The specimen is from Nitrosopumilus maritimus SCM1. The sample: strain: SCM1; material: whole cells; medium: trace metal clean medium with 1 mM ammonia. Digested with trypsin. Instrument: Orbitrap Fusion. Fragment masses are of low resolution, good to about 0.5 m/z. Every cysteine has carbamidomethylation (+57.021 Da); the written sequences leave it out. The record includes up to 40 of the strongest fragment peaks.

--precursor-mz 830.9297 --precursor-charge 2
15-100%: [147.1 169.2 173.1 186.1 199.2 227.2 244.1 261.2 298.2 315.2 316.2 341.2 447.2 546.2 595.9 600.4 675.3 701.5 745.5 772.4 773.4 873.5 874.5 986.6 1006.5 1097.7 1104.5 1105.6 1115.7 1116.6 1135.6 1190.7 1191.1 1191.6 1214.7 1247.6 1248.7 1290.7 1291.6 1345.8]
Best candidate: DSIMVELTATPDQIK
Certainty: 99%
Molecular formula: C71H121N17O26S
Calculated monoisotopic mass: 1659.8389 Da
Mass error: +3.6 ppm
Matched intensity: 52%
Cleavages seen: 9 of 14
Source protein: Acetolactate synthase small subunit (Nmar_1071, A9A4I9)
Residues: 119-133
Taxon: Nitrosopumilus maritimus
Measured neutral mass: 1659.845 Da
Peak identities:
147.1	y1
298.2	b3-H2O
316.2	b3
447.2	b4
546.2	b5
600.4	y5
675.3	b6
701.5	y6
772.4	y7
773.4	y7 13C
873.5	y8
874.5	y8 13C
986.6	y9
1097.7	y10-H2O
1115.7	y10
1116.6	y10 13C
1214.7	y11
1345.8	y12